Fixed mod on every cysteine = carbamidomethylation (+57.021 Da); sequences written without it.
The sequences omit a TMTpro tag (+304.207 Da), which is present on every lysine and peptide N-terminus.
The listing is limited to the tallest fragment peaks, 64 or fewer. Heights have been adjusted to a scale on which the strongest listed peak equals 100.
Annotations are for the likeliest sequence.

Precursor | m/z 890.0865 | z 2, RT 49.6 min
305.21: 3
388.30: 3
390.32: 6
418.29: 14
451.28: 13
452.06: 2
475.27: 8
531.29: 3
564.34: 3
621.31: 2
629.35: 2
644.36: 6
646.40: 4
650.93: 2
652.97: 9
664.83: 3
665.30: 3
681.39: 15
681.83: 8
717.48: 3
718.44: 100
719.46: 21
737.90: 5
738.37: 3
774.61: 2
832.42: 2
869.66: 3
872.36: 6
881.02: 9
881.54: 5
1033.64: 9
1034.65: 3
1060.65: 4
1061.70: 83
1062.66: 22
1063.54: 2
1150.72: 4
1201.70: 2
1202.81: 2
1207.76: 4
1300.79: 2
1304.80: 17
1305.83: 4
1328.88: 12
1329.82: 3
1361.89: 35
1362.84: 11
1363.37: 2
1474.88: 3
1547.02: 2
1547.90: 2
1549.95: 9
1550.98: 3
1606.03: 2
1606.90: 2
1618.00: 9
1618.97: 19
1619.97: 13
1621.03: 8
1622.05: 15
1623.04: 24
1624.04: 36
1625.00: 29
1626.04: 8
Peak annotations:
390.32 → a1
418.29 → b1
451.28 → y1
475.27 → b2
531.29 → b5²⁺
564.34 → y2
621.31 → y3
629.35 → b4
652.97 → y7²⁺
681.39 → y8²⁺
718.44 → y4
719.46 → y4 13C
881.02 → parent-H2O²⁺
1033.64 → a5
1061.70 → b5
1062.66 → b5 13C
1150.72 → y5
1207.76 → y6
1300.79 → a8
1304.80 → y7
1305.83 → y7 13C
1328.88 → b8
1329.82 → b8 13C
1361.89 → y8
1362.84 → y8 13C
ID: LGPGKPGLK (prob. 99%)
Modifications: only the fixed ones; Elemental formula: C64[13C]21H146N14[15N]6O19; Calculated monoisotopic mass: 1778.1600 Da; Intensity explained: 61%; Cleavages seen: 8 of 8; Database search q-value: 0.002; Observed mass: 1778.158 Da; Order not shown by the fragments: none

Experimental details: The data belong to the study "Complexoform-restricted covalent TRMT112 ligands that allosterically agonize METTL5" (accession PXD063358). Sample origin: Homo sapiens. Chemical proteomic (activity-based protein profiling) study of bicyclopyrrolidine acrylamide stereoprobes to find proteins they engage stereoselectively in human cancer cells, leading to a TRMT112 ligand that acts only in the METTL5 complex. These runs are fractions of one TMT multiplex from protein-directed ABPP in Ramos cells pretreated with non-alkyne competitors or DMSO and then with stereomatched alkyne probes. Experimental condition: strain: Ramos; material: cells; extract: streptavidin enrichment of probe-labelled proteins (protein-directed ABPP); method: TMT multiplex, MS3, Orbitrap; multiplexed conditions: DMSO or competitors FWG-1A, FWG-1B, FWG-2A, FWG-2B (50 µM, 3 h) followed by alkyne probes FWG-3A, FWG-3B, FWG-4A, FWG-4B (10 µM, 1 h); fraction: 01. Proteins were proteolysed with trypsin. Dissociation method: CID. Fragment tolerance: 0.5 m/z.